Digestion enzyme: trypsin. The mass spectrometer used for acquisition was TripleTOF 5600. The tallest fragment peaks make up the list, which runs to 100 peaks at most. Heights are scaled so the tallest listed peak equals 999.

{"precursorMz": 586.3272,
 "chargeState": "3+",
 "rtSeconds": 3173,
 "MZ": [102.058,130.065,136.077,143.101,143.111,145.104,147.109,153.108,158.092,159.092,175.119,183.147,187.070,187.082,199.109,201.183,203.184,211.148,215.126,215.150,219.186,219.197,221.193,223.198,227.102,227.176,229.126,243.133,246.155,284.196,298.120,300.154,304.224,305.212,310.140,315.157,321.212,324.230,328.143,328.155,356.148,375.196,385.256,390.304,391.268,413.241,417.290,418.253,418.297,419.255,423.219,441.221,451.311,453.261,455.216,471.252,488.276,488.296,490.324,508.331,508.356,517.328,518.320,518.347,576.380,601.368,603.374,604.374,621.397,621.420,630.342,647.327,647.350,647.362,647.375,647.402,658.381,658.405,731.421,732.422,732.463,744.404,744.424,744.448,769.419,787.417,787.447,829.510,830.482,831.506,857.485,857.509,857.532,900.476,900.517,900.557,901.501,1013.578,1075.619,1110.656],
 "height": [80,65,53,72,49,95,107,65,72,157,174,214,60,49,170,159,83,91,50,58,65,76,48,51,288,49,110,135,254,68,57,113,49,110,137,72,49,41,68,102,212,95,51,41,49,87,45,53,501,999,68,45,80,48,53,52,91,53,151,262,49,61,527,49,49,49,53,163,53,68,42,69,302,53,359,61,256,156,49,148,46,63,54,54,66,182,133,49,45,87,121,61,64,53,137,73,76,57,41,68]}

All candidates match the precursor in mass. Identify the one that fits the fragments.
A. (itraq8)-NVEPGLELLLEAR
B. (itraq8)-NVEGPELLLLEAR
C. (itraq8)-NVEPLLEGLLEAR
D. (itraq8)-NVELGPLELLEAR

The answer is C. Count the b and y ions that match: 10 for A, 9 for B, 14 for C and 9 for D.

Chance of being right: 0.99
Fragment matches:
- y1 +R, 175.12
- y2 +A, 246.16
- y3 +E, 375.20
- y4 +L, 488.28
- y5 +L, 601.37
- y6 +G, 658.38
- y7 +E, 787.42
- y8 +L, 900.52
- y10 +PL, 1110.66
- b1 +(itraq8)-N, 419.26
- b2 +V, 518.32
- b3 +E, 647.36
- b4 +P, 744.42
- b5 +L, 857.51
- y1-NH3, 158.09
- y2-NH3, 229.13
- y4-NH3, 471.25
- y7-H2O, 769.42
- b3-NH3, 630.34
- a1, 391.27
- a2, 490.32
- a5, 829.51
- int(GLL), 284.20
- int(LEG), 300.15
- int(PLL), 324.23
- int(LLEG), 413.24
- whole tag, 305.21